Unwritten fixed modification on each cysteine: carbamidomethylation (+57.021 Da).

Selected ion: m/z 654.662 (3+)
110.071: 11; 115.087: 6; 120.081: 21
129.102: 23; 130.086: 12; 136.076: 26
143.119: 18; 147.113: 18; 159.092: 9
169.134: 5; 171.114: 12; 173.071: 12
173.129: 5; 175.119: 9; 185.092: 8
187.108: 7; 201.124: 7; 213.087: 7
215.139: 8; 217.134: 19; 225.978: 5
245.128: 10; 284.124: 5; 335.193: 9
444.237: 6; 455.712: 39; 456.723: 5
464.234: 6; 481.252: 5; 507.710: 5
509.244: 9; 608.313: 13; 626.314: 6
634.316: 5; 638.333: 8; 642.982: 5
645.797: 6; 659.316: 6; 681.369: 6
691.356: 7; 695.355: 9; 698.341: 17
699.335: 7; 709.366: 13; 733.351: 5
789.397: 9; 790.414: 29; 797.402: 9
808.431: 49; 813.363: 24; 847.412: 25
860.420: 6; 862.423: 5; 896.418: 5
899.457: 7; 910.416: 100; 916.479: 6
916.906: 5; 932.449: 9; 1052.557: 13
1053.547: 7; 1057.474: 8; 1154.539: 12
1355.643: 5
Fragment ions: 147.113 [y1 +K]; 335.193 [y3 +ST]; 464.234 [y4 +E]; 698.341 [y6 +AY]; 813.363 [y7 +D]; 910.416 [y8 +P]; 455.712 [y8++]; 1057.474 [y9 +F]; 1154.539 [y10 +P]; 634.316 [y11++ +L]; 896.418 [y17++]; 171.114 [b2 +VA]; 509.244 [b6]; 608.313 [b7 +V]; 695.355 [b8 +S]; 808.431 [b9 +L]; 1052.557 [b11 +PF]; 129.102 [y1-H2O]; 130.086 [y1-NH3]; 159.092 [y3-H2O++]; 790.414 [b9-H2O]; 444.237 [b10-H2O++]; 143.119 [a2]; 481.252 [a6]; 173.129 [internal SL-CO]; 185.092 [internal PD-CO]; 187.108 [internal VS]; 201.124 [internal SL]; 213.087 [internal PD]; 217.134 [internal PF-CO]; 245.128 [internal PF]; 284.124 [internal PDA]; 110.071 [H immonium]; 120.081 [F immonium]; 136.076 [Y immonium]
Sequence: VAGSGHVSLPFPDAYESTK - high, 99%
Modified residues: none
Formula: C88H132N22O29
Monoisotopic mass: 1960.9531 Da
Backbone bonds with an ion: 12 of 18
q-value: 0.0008
Neutral mass: 1960.964 Da
Peptide ends: one end was not made by the enzyme

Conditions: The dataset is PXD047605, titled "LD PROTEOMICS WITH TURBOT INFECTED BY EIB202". Species sampled: Scophthalmus maximus. Experimental condition: material: liver lipid droplets; time: 48 hours post-injection; treatment: PBS injection (control). The proteins were cleaved with trypsin. Spectra were recorded on Q Exactive HF using HCD fragmentation.